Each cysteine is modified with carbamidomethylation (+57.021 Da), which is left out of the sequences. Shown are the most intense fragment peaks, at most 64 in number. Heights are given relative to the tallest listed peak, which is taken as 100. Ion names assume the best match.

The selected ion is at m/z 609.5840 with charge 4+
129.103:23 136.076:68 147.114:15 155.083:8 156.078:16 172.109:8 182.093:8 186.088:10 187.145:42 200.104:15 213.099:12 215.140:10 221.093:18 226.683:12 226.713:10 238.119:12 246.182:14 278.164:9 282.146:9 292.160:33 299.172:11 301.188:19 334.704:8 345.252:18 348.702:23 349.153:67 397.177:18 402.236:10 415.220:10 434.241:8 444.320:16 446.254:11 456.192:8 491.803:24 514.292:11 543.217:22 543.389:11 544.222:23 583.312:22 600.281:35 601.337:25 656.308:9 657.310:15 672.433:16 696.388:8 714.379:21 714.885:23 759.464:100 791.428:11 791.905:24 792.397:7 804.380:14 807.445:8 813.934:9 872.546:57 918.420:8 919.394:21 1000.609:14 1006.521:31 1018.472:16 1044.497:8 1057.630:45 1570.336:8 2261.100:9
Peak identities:
- y5, 601.337
- y12+++, 415.220
- y14++, 714.379
- y17++, 813.934
- b4, 446.254
- b5, 583.312
- b5++, 292.160
- b6, 696.388
- b6++, 348.702
- y14++ isotope, 714.885
Peptide candidates:
#1 RFAAHLIAGAPSEGSGALKPELSR 0.85
#2 something else 0.15
Mods: none; Molecular formula: C107H175N33O32; Calculated mass: 2434.3081 Da; Mass error: -0.5 ppm; Share of listed intensity explained: 15%; Bond coverage: 7 of 23; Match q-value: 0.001; From protein: Nucleolar complex protein 3 homolog (NOC3L, Q8WTT2); Residues: 706-729; Measured neutral mass: 2434.307 Da; Order not shown by the fragments: R1-A4, A8-A10, P11-S12, E13-K19, P20-R24

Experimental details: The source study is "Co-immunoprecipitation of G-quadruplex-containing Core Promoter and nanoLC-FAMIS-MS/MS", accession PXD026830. Sample species: Homo sapiens. Experimental condition: strain: HEK293T; material: nuclear extract; extract: pull-down with biotinylated G4-containing core promoter DNA; treatment: vehicle (DMSO). Protease for the digest: trypsin. Acquisition: HCD on Orbitrap Exploris 480.